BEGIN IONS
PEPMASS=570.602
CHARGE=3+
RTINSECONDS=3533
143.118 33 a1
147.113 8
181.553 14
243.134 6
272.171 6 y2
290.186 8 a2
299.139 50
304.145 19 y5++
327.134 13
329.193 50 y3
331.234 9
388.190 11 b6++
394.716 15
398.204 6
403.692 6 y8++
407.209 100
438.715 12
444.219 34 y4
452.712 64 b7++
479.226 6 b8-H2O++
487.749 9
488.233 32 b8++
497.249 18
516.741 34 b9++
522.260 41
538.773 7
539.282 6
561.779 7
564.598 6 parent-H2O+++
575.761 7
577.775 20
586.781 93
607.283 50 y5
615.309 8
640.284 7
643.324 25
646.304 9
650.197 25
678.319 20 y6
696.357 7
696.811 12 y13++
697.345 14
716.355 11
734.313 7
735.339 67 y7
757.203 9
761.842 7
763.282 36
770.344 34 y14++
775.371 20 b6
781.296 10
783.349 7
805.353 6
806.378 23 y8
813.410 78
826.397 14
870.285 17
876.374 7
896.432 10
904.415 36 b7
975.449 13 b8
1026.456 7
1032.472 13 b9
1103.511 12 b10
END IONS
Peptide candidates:
1. (cam)-IFRDGEEAGAYDGPR (confidence 60%)
Neutral mass: 1708.784 Da

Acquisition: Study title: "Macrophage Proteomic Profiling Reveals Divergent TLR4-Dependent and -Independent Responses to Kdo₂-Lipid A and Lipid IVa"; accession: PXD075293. The analysed material came from Mus musculus. Recorded for this sample: strain: immortalized bone-marrow-derived macrophages (iBMDM); material: cells; genotype: wild type; treatment: Pam3CSK4 priming then transfected Kdo2-lipid A (double stimulation); time: 6 h priming then 24 h transfection. Digestion was done with trypsin. For these measurements the instrument was LTQ Orbitrap Elite and fragmentation was done by HCD.